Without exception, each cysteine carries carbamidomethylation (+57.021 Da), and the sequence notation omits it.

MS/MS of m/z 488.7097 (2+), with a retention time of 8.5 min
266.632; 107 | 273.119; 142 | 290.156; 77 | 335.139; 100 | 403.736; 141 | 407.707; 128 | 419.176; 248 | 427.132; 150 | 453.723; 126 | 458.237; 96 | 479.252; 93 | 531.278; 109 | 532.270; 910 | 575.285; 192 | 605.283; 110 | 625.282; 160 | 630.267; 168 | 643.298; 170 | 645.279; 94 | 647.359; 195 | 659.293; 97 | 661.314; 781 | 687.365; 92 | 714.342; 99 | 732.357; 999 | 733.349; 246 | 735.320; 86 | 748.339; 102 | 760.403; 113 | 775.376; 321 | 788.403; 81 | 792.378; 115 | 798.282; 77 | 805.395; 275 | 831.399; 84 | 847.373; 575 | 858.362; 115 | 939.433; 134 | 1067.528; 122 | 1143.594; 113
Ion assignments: 732.36 is y_6, 532.27 is y_4, 661.31 is y_5, 847.37 is y_7, 643.30 is y_5-H2O, 273.12 is y_2-NH3, 714.34 is y_6-H2O
Likeliest peptide: EDAELEDR (0.99)
Modifications: none | Chemical formula: C38H61N11O19 | Error: -9.9 ppm | Share of listed intensity explained: 45% | Protein match: Importin N-terminal domain-containing protein (PDIGIT_LOCUS9445, A0A9W4XLG8) | Position in protein: 337-344 | Taxon: Periconia digitata | Neutral mass: 975.405 Da

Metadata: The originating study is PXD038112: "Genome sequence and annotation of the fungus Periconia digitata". The sample comes from Periconia digitata. Conditions of this sample: strain: Y3 (CNCM I-4278); material: mycelium. Digestion of the proteins employed trypsin. Data were collected on timsTOF Pro.